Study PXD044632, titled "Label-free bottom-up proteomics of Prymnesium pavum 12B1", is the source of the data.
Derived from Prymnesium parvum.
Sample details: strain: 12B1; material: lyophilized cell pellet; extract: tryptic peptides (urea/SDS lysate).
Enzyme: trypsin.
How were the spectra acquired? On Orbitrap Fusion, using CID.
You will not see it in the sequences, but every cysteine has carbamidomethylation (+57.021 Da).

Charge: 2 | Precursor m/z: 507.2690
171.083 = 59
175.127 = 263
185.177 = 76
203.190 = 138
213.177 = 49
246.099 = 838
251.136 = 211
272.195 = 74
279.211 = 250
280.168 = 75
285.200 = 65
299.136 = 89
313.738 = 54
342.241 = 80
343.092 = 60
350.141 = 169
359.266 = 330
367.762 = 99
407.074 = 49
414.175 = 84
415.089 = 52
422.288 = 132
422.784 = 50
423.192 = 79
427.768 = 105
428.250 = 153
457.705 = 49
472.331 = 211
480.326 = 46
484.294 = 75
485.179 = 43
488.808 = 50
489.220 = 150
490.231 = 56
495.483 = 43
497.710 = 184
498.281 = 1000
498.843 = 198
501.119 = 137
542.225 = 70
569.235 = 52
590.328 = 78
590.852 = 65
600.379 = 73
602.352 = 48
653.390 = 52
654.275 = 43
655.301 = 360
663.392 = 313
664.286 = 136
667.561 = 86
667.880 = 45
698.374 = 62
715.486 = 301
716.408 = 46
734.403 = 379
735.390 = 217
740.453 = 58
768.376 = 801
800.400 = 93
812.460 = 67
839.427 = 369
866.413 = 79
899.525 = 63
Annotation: 472.33: y(4), 600.38: y(5) +Q, 171.08: b(2) +(+27.99)-AA, 299.14: b(3) +Q, 414.18: b(4) +D, 542.23: b(5) +Q, 655.30: b(6) +L, 768.38: b(7) +L, 839.43: b(8) +A, 698.37: y(6)-NH3, 498.28: precursor-H2O++
Best candidate: (+27.99)-AAQDQLLAR
How sure: strong, 85%
Could also be: something else (very weak, 15%)
PTMs: formylation on the N-terminus | Theoretical neutral mass: 1012.5302 Da | Matched intensity: 32% | Bond coverage: 7 of 8 | Protein: Fructose-bisphosphate aldolase (AB1Y20_009812, A0AB34K5M0) | Protein positions: 356-364 | Measured neutral mass: 1012.523 Da | Stretches of unproven order: A1-A2